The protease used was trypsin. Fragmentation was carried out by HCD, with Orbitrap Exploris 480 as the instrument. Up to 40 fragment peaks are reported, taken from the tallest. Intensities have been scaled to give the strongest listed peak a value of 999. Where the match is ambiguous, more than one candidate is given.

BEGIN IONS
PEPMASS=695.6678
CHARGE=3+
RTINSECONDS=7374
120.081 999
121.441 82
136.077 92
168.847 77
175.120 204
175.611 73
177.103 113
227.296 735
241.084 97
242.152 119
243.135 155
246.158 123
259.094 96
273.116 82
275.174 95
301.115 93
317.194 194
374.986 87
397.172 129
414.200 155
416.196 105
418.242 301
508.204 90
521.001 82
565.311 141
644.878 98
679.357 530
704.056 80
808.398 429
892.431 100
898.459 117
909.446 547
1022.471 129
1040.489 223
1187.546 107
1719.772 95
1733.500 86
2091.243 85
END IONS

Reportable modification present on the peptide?
No.

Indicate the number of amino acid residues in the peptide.
Residues: 18.

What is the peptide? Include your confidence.
  LNGELLEEFMTENFTAAR 99%

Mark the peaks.
  120.08 imm. F
  909.45 y8
  679.36 y6
  808.40 y7
  418.24 y4
  1040.49 y9
  175.12 y1
  317.19 y3
  243.14 int(EL)
  414.20 b4
  565.31 y5
  397.17 b4-NH3
  1022.47 y9-H2O
  246.16 y2
  898.46 b8
  1187.55 y10
  241.08 int(EE-H2O)
  259.09 int(EE)
  301.12 int(NGE)

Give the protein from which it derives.
Probable mitochondrial-processing peptidase subunit alpha-1, mitochondrial (MPPalpha1, Q9ZU25), residues 240 to 257 (not unique: other genes encoding it, 2).

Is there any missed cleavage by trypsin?
None were missed.

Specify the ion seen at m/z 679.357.
Peak at m/z 679.357, assigned y6: the last 6 residues (NFTAAR), charge 1+.